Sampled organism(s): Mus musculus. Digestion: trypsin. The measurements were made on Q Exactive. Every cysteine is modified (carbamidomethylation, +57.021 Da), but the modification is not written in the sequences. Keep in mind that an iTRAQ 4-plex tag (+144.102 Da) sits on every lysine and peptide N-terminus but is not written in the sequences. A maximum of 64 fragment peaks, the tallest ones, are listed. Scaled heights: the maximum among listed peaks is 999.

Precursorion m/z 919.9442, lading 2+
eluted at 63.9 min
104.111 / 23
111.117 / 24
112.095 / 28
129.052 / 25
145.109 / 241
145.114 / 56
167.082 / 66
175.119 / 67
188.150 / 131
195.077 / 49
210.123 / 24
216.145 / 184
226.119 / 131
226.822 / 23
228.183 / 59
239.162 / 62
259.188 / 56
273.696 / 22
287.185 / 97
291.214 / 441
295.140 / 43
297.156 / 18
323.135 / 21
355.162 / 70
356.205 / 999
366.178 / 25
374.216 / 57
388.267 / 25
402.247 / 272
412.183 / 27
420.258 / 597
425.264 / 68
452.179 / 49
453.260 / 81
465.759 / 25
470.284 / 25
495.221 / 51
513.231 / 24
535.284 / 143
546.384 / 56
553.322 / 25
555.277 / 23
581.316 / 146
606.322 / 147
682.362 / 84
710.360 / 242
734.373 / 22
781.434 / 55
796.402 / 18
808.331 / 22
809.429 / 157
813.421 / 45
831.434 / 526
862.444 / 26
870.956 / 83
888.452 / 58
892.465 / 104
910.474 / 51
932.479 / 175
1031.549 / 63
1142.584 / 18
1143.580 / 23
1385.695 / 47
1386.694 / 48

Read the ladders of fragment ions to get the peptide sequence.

Precursor neutral mass is 1837.874 Da (m/z 919.9442, charge state 2+).

y series (read from the C-terminus; start 19.018, water plus a proton):
y1 291.214: +272.196 = K(+144.10)
y2 420.258: +129.044 = E
y3 535.284: +115.026 = D
y4 606.322: +71.038 = A
y5 734.373: +128.051 = Q
y6 831.434: +97.061 = P
y7 932.479: +101.045 = T
y8 1031.549: +99.070 = V
y 1385.695: +354.146 = residues left unassigned
Subtract the last y ion from the whole peptide (MH+): 453.19 = residues left unassigned

b fragments, read from the N-terminus, starting with one proton (1.007):
b1 216.145: +215.138 = A with the terminal +144.10
b2 287.185: +71.040 = A
b 808.331: +521.146 = residues left unassigned

Joining the ladders at b 287.185 and y 1385.695: 167.01 = S(+79.97)

These singly charged ions give only part of the sequence: AAS[+79.9663]{354.146}VTPQADEK.

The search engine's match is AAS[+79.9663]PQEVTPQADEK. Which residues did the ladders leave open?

PQE accounts for the 354.146 gap (calc. 354.154).
The whole peptide comes to 1837.870 Da, against 1837.874 measured.

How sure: 99%
What each peak is: 145.109 = tag ion | 188.150 = a(1) | 216.145 = b(1) | 226.119 = PQ internal | 259.188 = a(2) | 287.185 = b(2) | 291.214 = y(1) | 297.156 = PQA internal | 355.162 = PQE internal | 356.205 = b(3)-H3PO4 | 402.247 = y(2)-H2O | 412.183 = PQAD internal | 420.258 = y(2) | 453.260 = b(4)-H3PO4 | 535.284 = y(3) | 555.277 = PQEVT internal | 581.316 = b(5)-H3PO4 | 606.322 = y(4) | 710.360 = b(6)-H3PO4 | 734.373 = y(5) | 808.331 = b(6) | 809.429 = b(7)-H3PO4 | 813.421 = y(6)-H2O | 831.434 = y(6) | 870.956 = prec-H3PO4²⁺ | 910.474 = b(8)-H3PO4 | 932.479 = y(7) | 1031.549 = y(8) | 1142.584 = y(9)-H2O | 1143.580 = y(9)-H2O isotope | 1385.695 = y(11) | 1386.694 = y(11) isotope